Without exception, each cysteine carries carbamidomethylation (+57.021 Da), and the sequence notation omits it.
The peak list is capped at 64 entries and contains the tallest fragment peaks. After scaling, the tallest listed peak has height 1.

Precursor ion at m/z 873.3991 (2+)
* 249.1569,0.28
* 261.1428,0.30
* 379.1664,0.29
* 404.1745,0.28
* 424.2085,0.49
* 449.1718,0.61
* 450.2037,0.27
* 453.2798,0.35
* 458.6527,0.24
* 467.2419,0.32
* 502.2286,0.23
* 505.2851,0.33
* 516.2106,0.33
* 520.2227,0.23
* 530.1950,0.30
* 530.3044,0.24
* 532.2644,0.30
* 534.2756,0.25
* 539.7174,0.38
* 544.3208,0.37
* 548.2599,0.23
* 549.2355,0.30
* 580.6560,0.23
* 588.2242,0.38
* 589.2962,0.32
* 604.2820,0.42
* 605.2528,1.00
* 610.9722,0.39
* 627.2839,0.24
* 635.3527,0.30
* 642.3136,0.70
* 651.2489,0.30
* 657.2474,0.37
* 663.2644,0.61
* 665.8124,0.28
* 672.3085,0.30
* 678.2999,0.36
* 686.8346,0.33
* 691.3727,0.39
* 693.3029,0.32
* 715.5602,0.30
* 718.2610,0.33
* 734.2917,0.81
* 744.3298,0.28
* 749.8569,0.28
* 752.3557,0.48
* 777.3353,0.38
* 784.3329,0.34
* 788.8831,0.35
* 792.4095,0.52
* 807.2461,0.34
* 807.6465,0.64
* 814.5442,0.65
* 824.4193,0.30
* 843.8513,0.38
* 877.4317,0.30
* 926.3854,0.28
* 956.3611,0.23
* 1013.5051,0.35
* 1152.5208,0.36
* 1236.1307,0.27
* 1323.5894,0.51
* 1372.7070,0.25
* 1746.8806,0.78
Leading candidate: AFDDVDAGYTGPLYIE
Probability correct: 0.90
Modified residues: none; Molecular formula: C80H112N16O28; Calculated monoisotopic mass: 1744.7832 Da; Backbone bonds with an ion: 7 of 15; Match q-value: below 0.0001; Protein: 2'-deoxycytidine 5'-triphosphate deaminase (CCNA_02320, A0A0H3C8S3); Termini: one end was not made by the enzyme; Order taken from the database: A1-D4, V5-D6, G8-Y9, G11-L13, I15-E16
Explained peaks:
- 261.14: y2
- 424.21: y3
- 691.37: y6
- 792.41: y7
- 449.17: b4
- 663.26: b6
- 734.29: b7

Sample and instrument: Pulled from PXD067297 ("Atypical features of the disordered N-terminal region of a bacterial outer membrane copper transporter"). Species sampled: Caulobacter vibrioides NA1000. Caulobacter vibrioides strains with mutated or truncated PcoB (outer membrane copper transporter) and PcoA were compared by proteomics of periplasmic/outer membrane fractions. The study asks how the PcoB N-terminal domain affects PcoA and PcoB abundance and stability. The sample: strain: NA1000; medium: PYE. Peptides were produced with trypsin as the protease. Mass spectrometer: timsTOF Pro.